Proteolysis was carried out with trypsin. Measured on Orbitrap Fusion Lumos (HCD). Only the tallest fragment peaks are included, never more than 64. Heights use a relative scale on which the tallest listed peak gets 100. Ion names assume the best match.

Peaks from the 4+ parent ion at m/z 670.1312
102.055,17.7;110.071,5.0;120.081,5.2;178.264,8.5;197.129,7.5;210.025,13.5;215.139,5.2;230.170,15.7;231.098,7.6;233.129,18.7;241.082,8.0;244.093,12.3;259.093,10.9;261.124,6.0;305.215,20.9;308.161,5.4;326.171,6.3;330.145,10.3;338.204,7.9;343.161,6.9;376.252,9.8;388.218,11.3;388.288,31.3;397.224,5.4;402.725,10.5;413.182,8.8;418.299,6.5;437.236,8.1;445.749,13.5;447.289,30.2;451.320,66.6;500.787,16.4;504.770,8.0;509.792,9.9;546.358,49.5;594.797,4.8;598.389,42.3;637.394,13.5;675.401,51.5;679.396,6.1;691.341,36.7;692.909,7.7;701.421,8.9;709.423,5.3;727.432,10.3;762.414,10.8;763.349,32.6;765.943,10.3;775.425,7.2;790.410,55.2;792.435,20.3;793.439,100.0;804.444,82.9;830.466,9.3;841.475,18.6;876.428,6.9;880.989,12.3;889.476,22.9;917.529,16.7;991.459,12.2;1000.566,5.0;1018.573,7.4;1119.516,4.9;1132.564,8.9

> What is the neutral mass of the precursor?
2676.496 Da, obtained as 4 × (m/z − 1.00728).

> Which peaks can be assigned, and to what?
451.320,y1+
598.389,y2+
727.432,y3+
841.475,y4+
637.394,y5++
701.421,y6++
765.943,y7++
830.466,y8++
880.989,y9++
376.252,b1+
447.289,b2+
546.358,b3+
675.401,b4+
804.444,b5+
917.529,b6+
1018.573,b7+
709.423,y3-H2O+
692.909,y6-NH3++
1000.566,b7-H2O+
197.129,LT-H2O internal
215.139,LT internal
231.098,TE internal
241.082,EQ(deam)-H2O internal
244.093,NE internal
259.093,EQ(deam) internal
102.055,Imm-E
120.081,Imm-F
305.215,intact tag

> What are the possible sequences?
{"(tmtpro)-AAVEQ(deam)LTEEQK(tmtpro)NEFK(tmtpro)": "99%"}

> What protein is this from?
Troponin C, slow skeletal and cardiac muscles (Tnnc1, P19123), residues 7 to 21.